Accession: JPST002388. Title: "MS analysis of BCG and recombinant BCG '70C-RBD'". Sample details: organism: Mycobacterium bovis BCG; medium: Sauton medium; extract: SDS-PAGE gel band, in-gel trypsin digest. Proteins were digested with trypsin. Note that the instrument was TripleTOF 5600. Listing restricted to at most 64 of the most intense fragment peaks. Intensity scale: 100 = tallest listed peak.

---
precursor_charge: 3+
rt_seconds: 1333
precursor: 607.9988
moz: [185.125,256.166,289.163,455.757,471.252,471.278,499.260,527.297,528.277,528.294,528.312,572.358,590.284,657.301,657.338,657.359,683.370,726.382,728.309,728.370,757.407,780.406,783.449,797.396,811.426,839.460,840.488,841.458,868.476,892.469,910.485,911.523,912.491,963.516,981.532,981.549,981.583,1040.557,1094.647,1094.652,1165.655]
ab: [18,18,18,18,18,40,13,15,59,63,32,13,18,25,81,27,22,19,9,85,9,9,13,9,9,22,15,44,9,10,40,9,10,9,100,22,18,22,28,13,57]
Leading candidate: LAALADQVGAALAEGPAQR [99%]
Formula: C78H132N24O26; Calculated monoisotopic mass: 1820.9745 Da; Explained intensity: 54%; Backbone bonds with an ion: 10 of 18; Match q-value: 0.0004; Precursor neutral mass: 1820.975 Da; Residues whose order the peaks leave open: L1-A2, L4-Q7, G15-R19
Fragment matches:
* 185.13 = b_2+
* 256.17 = b_3+
* 528.29 = y_5+
* 657.34 = y_6+
* 683.37 = b_7+
* 728.37 = y_7+
* 839.46 = b_9+
* 841.46 = y_8+
* 910.49 = b_10+
* 912.49 = y_9+
* 963.52 = b_11-H2O+
* 981.53 = b_11+
* 1040.56 = y_11+
* 1165.66 = b_13+